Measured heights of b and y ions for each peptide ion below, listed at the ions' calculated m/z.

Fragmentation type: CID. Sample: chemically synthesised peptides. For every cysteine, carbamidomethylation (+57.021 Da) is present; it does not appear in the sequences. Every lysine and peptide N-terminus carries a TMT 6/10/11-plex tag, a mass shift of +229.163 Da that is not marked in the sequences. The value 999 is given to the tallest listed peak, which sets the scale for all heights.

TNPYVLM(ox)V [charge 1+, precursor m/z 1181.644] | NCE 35
445.261  150 [b2]
542.314  30 [b3]
705.377  300 [b4]
737.390  130 [y6]
804.445  929 [b5]
851.433  40 [y7]
917.529  849 [b6]
1064.565  999 [b7]

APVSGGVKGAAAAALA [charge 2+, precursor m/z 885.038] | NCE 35
301.207  80 [b1]
398.260  10 [b2]
497.328  30 [b3]
577.869  60 [b8^2]
584.361  30 [b4]
606.379  30 [b9^2]
641.382  40 [b5]
641.898  150 [b10^2]
677.416  320 [b11^2]
698.403  30 [b6]
712.935  390 [b12^2]
734.938  80 [y15^2]
748.453  869 [b13^2]
783.972  10 [b14^2]
797.472  40 [b7]
840.514  999 [b15^2]
972.604  50 [y9]
1071.672  10 [y10]
1128.694  20 [y11]
1154.730  30 [b8]
1185.715  40 [y12]
1211.751  10 [b9]
1272.747  40 [y13]
1282.788  20 [b10]
1353.825  10 [b11]
1468.869  160 [y15]

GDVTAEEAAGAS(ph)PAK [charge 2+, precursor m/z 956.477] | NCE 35
376.276  659 [y1]
402.219  230 [b2]
447.313  50 [y2]
455.733  10 [y7^2]
491.252  40 [y8^2]
501.287  70 [b3]
544.366  999 [y3]
555.773  30 [y9^2]
602.335  110 [b4]
620.295  60 [y10^2]
655.813  50 [y11^2]
673.372  180 [b5]
706.337  30 [y12^2]
711.364  50 [y4]
755.871  50 [y13^2]
782.401  120 [y5]
802.414  260 [b6]
813.385  100 [y14^2]
839.423  160 [y6]
910.460  320 [y7]
931.457  420 [b7]
981.497  80 [y8]
1002.494  300 [b8]
1073.531  360 [b9]
1110.539  30 [y9]
1130.553  220 [b10]
1201.590  180 [b11]
1239.582  40 [y10]
1310.619  80 [y11]
1368.588  10 [b12]
1411.667  50 [y12]
1510.735  70 [y13]
1536.678  110 [b14]

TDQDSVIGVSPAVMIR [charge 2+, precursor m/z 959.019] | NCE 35
331.218  55 [b1]
419.243  37 [y3]
446.245  426 [b2]
518.312  37 [y4]
574.303  92 [b3]
686.402  222 [y6]
689.330  906 [b4]
773.434  407 [y7]
776.362  259 [b5]
872.502  130 [y8]
875.431  333 [b6]
929.524  537 [y9]
988.515  351 [b7]
1042.608  407 [y10]
1045.536  185 [b8]
1141.676  111 [y11]
1144.605  351 [b9]
1228.708  999 [y12]
1231.637  204 [b10]
1343.735  111 [y13]
1399.727  37 [b12]
1471.794  333 [y14]
1498.795  55 [b13]
1586.821  74 [y15]
1629.836  37 [b14]
1742.920  55 [b15]

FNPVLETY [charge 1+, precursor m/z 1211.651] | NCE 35
377.239  50 [b1]
491.282  340 [b2]
588.334  140 [b3]
687.403  470 [b4]
721.377  40 [y6]
800.487  559 [b5]
835.420  50 [y7]
929.529  999 [b6]
1030.577  549 [b7]

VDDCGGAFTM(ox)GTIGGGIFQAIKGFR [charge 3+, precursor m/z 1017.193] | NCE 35
329.239  48 [b1]
368.737  59 [y4^2]
379.209  83 [y3]
425.279  36 [y5^2]
444.266  262 [b2]
460.798  59 [y6^2]
524.827  36 [y7^2]
559.292  619 [b3]
598.361  143 [y8^2]
654.903  36 [y9^2]
683.414  131 [y10^2]
711.925  107 [y11^2]
719.323  107 [b4]
736.467  190 [y4]
740.435  440 [y12^2]
776.345  71 [b5]
796.977  226 [y13^2]
833.366  155 [b6]
847.501  83 [y14^2]
849.551  178 [y5]
876.012  285 [y15^2]
904.403  595 [b7]
920.588  178 [y6]
1000.053  464 [y17^2]
1048.646  155 [y7]
1051.472  404 [b8]
1073.588  333 [y18^2]
1109.106  119 [y19^2]
1137.617  36 [y20^2]
1152.519  250 [b9]
1166.128  71 [y21^2]
1195.715  285 [y8]
1246.143  999 [y22^2]
1299.555  95 [b10]
1303.656  250 [y23^2]
1308.799  95 [y9]
1336.185  155 [b22^2]
1356.576  59 [b11]
1361.170  226 [y24^2]
1364.696  48 [b23^2]
1365.820  107 [y10]
1422.842  107 [y11]
1438.230  226 [b24^2]
1457.624  36 [b12]
1479.863  392 [y12]
1570.708  107 [b13]
1592.947  107 [y13]
1627.729  24 [b14]
1693.995  36 [y14]
1741.772  12 [b16]
1751.017  36 [y15]
1898.052  12 [y16]

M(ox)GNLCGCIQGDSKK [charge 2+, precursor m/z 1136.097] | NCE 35
376.276  97 [y1]
617.382  24 [y7^2]
733.534  122 [y2]
820.566  999 [y3]
821.385  244 [b5]
862.465  49 [y11^2]
935.593  49 [y4]
948.463  146 [b13^2]
992.614  146 [y5]
1038.437  97 [b7]
1120.673  97 [y6]
1233.757  73 [y7]
1279.579  146 [b9]
1450.809  122 [y9]
1451.628  585 [b11]
1538.660  24 [b12]
1610.839  171 [y10]
1723.924  49 [y11]
1894.988  49 [y13]
1895.918  97 [b13]

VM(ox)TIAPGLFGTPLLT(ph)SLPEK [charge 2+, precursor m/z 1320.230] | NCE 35
376.276  160 [y1]
476.274  160 [b2]
505.318  40 [y2]
577.322  160 [b3]
602.371  999 [y3]
690.406  519 [b4]
704.389  80 [y10^2]
715.455  440 [y4]
732.899  160 [y11^2]
761.443  919 [b5]
802.487  679 [y5]
806.433  120 [y12^2]
858.496  160 [b6]
862.975  160 [y13^2]
891.486  160 [y14^2]
915.517  200 [b7]
975.531  160 [y16^2]
983.501  160 [y6]
1028.601  400 [b8]
1082.597  320 [y18^2]
1096.585  280 [y7]
1156.115  120 [y19^2]
1175.670  480 [b9]
1209.669  280 [y8]
1232.691  280 [b10]
1306.722  120 [y9]
1333.739  360 [b11]
1407.770  80 [y10]
1464.791  200 [y11]
1543.876  80 [b13]
1611.860  200 [y12]
1656.960  160 [b14]
1724.944  40 [y13]
1781.965  480 [y14]
1837.974  40 [b15]
1879.018  360 [y15]
1925.006  80 [b16]
1950.055  120 [y16]

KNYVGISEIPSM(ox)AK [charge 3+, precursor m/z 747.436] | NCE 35
376.276  30 [y1]
389.720  110 [y5^2]
432.771  20 [b3^2]
446.262  20 [y6^2]
447.313  40 [y2]
482.305  40 [b4^2]
510.816  40 [b5^2]
567.358  70 [b6^2]
594.348  20 [y3]
610.874  70 [b7^2]
675.395  559 [b8^2]
681.380  30 [y4]
731.937  999 [b9^2]
778.433  440 [y5]
780.464  50 [b10^2]
891.517  30 [y6]
897.497  10 [b12^2]
933.016  20 [b13^2]
1020.560  10 [y7]
1107.592  20 [y8]
1133.708  10 [b6]
1277.697  10 [y10]
1349.783  10 [b8]
1462.867  50 [b9]

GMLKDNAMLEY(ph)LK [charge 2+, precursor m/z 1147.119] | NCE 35
376.276  140 [y1]
418.232  40 [b2]
489.360  60 [y2]
531.316  40 [b3]
594.844  20 [b7^2]
660.364  30 [b8^2]
716.906  20 [b9^2]
732.389  140 [y3]
781.428  90 [b10^2]
861.432  30 [y4]
881.964  30 [y10^2]
888.574  200 [b4]
902.943  80 [b11^2]
938.506  50 [y11^2]
959.485  270 [b12^2]
974.516  160 [y5]
1003.601  999 [b5]
1105.557  150 [y6]
1117.644  150 [b6]
1176.594  110 [y7]
1188.681  120 [b7]
1290.637  599 [y8]
1319.722  160 [b8]
1405.664  140 [y9]
1432.806  120 [b9]
1561.848  190 [b10]
1762.922  30 [y10]
1804.878  40 [b11]
1876.005  10 [y11]
1917.962  70 [b12]

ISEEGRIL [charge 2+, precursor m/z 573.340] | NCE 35
245.186  11 [y2]
343.254  170 [b1]
401.287  11 [y3]
430.286  64 [b2]
451.251  999 [b6^2]
458.309  617 [y4]
507.793  255 [b7^2]
559.329  330 [b3]
587.351  202 [y5]
688.371  606 [b4]
716.394  42 [y6]
745.393  53 [b5]
803.426  319 [y7]

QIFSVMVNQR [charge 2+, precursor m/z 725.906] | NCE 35
303.178  50 [y2]
324.168  10 [y5^2]
358.229  919 [b1]
417.220  90 [y3]
471.313  529 [b2]
516.289  130 [y4]
547.295  20 [y9^2]
618.381  370 [b3]
647.329  290 [y5]
705.413  420 [b4]
746.398  160 [y6]
804.482  460 [b5]
833.430  440 [y7]
935.522  559 [b6]
980.498  999 [y8]
1034.591  380 [b7]
1093.582  779 [y9]
1148.634  130 [b8]
1276.692  150 [b9]